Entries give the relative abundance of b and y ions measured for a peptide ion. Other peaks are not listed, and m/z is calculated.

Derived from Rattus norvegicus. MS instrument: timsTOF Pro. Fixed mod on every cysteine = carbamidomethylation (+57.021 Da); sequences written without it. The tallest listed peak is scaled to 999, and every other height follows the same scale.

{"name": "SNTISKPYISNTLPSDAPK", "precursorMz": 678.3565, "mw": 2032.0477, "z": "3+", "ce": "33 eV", "peaks": [[303.130, 613, "b3"], [416.214, 538, "b4"], [471.748, 999, "y9^2"], [517.262, 779, "y5"], [614.314, 772, "y6"], [631.341, 424, "b6"], [653.836, 530, "b12^2"], [701.864, 522, "y13^2"], [727.398, 598, "y7"], [728.394, 136, "b7"], [765.912, 530, "y14^2"], [809.428, 810, "y15^2"], [859.933, 568, "b16^2"], [865.970, 68, "y16^2"], [891.457, 318, "b8"], [916.494, 492, "y17^2"], [942.489, 182, "y9"], [1004.541, 333, "b9"], [1029.521, 76, "y10"], [1305.668, 462, "y12"], [1306.664, 500, "b12"]]}

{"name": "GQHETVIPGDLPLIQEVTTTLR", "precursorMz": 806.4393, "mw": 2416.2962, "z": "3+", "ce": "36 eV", "peaks": [[389.251, 916, "y3"], [452.189, 631, "b4"], [474.261, 680, "y8^2"], [490.298, 347, "y4"], [517.749, 208, "b10^2"], [530.803, 867, "y9^2"], [574.291, 201, "b11^2"], [591.346, 597, "y5"], [622.817, 416, "b12^2"], [635.872, 444, "y11^2"], [652.305, 590, "b6"], [679.359, 493, "b13^2"], [690.414, 999, "y6"], [692.414, 631, "y12^2"], [735.901, 652, "b14^2"], [765.389, 888, "b7"], [799.930, 166, "b15^2"], [819.457, 645, "y7"], [826.965, 333, "y15^2"], [862.442, 326, "b8"], [864.452, 569, "b16^2"], [913.986, 493, "b17^2"], [919.463, 69, "b9"], [947.516, 631, "y8"], [964.510, 742, "b18^2"], [983.565, 319, "y18^2"], [1034.490, 361, "b10"], [1060.600, 340, "y9"], [1065.557, 312, "b20^2"], [1147.574, 687, "b11"], [1173.684, 347, "y10"], [1270.737, 125, "y11"], [1383.821, 562, "y12"]]}

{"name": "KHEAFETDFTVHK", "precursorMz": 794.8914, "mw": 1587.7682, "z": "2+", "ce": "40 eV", "peaks": [[266.161, 662, "b2"], [284.172, 999, "y2"], [383.240, 560, "y3"], [395.204, 235, "b3"], [466.241, 550, "b4"], [613.309, 877, "b5"], [631.356, 387, "y5"], [742.352, 571, "b6"], [746.383, 693, "y6"], [847.431, 326, "y7"], [958.427, 479, "b8"], [976.473, 194, "y8"], [1123.542, 601, "y9"], [1194.579, 744, "y10"], [1206.543, 408, "b10"], [1305.611, 764, "b11"], [1323.622, 336, "y11"]]}

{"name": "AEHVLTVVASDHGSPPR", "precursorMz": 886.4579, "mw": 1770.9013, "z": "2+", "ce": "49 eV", "peaks": [[338.146, 649, "b3"], [369.224, 999, "y3"], [437.214, 812, "b4"], [550.298, 450, "b5"], [650.337, 924, "y6"], [852.396, 824, "y8"], [1022.501, 674, "y10"], [1121.570, 562, "y11"], [1122.579, 562, "b11"], [1335.702, 500, "y13"]]}

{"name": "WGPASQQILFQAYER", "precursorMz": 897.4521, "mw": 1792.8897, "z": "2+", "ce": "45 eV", "peaks": [[304.162, 446, "y2"], [341.161, 127, "b3"], [412.198, 180, "b4"], [467.225, 475, "y3"], [499.230, 328, "b5"], [538.262, 999, "y4"], [627.289, 250, "b6"], [666.321, 274, "y5"], [755.347, 250, "b7"], [813.389, 360, "y6"], [868.431, 82, "b8"], [926.473, 201, "y7"], [981.515, 164, "b9"], [1039.557, 364, "y8"], [1167.616, 274, "y9"], [1256.642, 156, "b11"], [1295.674, 262, "y10"], [1382.706, 274, "y11"]]}

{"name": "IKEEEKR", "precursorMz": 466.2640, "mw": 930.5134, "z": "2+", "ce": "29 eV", "peaks": [[303.214, 508, "y2"], [371.229, 518, "b3"], [432.257, 937, "y3"], [561.299, 500, "y4"], [690.342, 999, "y5"], [757.409, 500, "b6"], [818.437, 660, "y6"]]}

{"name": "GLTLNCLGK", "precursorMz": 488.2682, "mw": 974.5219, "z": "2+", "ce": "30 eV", "peaks": [[204.134, 999, "y2"], [317.218, 707, "y3"], [477.249, 753, "y4"], [591.292, 407, "y5"], [659.318, 377, "b6"], [704.376, 615, "y6"], [805.424, 561, "y7"]]}

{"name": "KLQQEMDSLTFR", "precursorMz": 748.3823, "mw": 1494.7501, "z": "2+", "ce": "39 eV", "peaks": [[370.245, 558, "b3"], [498.303, 999, "b4"], [623.351, 290, "y5"], [627.346, 279, "b5"], [738.378, 685, "y6"], [758.387, 407, "b6"], [869.419, 709, "y7"], [998.461, 639, "y8"], [1126.520, 244, "y9"], [1174.577, 593, "b10"], [1254.578, 651, "y10"], [1367.662, 279, "y11"]]}

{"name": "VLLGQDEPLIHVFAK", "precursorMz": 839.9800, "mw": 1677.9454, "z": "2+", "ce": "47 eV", "peaks": [[365.218, 970, "y3"], [383.265, 961, "b4"], [464.287, 923, "y4"], [601.346, 476, "y5"], [626.351, 419, "b6"], [714.430, 171, "y6"], [755.393, 380, "b7"], [827.514, 390, "y7"], [852.446, 875, "b8"], [924.567, 609, "y8"], [965.530, 86, "b9"], [1053.609, 380, "y9"], [1168.636, 466, "y10"], [1215.673, 495, "b11"], [1296.695, 457, "y11"], [1353.716, 999, "y12"], [1461.810, 638, "b13"], [1466.800, 552, "y13"]]}

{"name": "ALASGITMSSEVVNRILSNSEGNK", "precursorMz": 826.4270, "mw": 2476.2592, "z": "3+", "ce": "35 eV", "peaks": [[424.709, 702, "y8^2"], [513.303, 485, "b6"], [614.351, 348, "b7"], [665.857, 525, "y12^2"], [715.392, 508, "y13^2"], [735.327, 234, "y7"], [779.913, 337, "y14^2"], [823.429, 257, "y15^2"], [848.411, 257, "y8"], [919.455, 599, "b10"], [932.465, 405, "y17^2"], [982.989, 999, "y18^2"], [1048.498, 251, "b11"], [1080.552, 331, "b21^2"], [1109.063, 485, "b22^2"], [1147.566, 502, "b12"], [1330.707, 497, "y12"]]}

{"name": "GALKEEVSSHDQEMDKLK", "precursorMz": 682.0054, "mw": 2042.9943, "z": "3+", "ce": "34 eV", "peaks": [[388.292, 999, "y3"], [572.277, 612, "y9^2"], [577.278, 979, "b11^2"], [628.330, 673, "b6"], [634.359, 560, "y5"], [837.886, 724, "y14^2"], [891.460, 204, "y7"], [892.910, 377, "b16^2"], [958.475, 214, "y16^2"], [1143.546, 673, "y9"]]}

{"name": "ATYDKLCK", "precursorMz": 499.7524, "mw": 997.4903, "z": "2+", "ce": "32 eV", "peaks": [[307.143, 694, "y2"], [420.228, 449, "y3"], [548.323, 661, "y4"], [579.277, 278, "b5"], [663.349, 999, "y5"], [692.361, 412, "b6"], [826.413, 842, "y6"], [852.392, 171, "b7"], [927.460, 139, "y7"]]}

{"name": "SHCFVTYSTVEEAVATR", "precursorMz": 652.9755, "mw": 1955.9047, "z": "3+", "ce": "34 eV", "peaks": [[347.204, 594, "y3"], [385.129, 999, "b3"], [437.735, 772, "y8^2"], [446.272, 772, "y4"], [517.309, 277, "y5"], [532.197, 445, "b4"], [631.266, 594, "b5"], [646.352, 465, "y6"], [732.313, 257, "b6"], [775.394, 534, "y7"], [874.463, 702, "y8"], [895.377, 435, "b7"], [1083.456, 702, "b9"]]}